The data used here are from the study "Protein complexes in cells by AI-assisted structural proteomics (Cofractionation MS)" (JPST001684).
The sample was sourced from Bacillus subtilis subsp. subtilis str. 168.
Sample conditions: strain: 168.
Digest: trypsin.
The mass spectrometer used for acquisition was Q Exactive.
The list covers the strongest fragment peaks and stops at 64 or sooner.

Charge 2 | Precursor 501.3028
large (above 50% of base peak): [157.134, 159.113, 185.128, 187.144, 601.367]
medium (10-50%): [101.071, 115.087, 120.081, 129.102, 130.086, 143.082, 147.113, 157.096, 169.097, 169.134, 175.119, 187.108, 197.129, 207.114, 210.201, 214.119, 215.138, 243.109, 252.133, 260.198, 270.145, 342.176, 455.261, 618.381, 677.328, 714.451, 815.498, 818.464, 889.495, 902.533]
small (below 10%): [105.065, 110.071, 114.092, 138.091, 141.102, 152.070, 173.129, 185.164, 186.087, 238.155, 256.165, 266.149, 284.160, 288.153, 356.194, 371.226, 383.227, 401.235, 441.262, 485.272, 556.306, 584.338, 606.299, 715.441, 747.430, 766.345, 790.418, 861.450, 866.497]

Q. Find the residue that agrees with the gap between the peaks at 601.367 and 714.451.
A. The gap equals 113.084 and corresponds to leucine or isoleucine (L/I), which has a residue mass of 113.084.

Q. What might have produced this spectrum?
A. VSTIVNQIK
Conf.: very strong, 99%

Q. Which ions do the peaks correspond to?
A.
y5	601.367
a2	159.113
y7	815.498
y8	902.533
b2	187.108
y6	714.451
y1	147.113
b3-18	270.145
y1-18	129.102
y2	260.198
int. VNQ	342.176
y1-17	130.086
b2-18	169.097
int. IVNQ	455.261
Q immonium	101.071
y3-17	371.226
y4-17	485.272
int. NQI	356.194
b4	401.235
b4-18	383.227
y5-17	584.338
b3	288.153

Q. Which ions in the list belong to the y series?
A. y1, y2, y5, y6, y7 and y8.

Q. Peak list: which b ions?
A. b2, b3 and b4.

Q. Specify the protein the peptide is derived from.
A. Uncharacterized protein YmcA (ymcA, O31779), residues 42 to 50.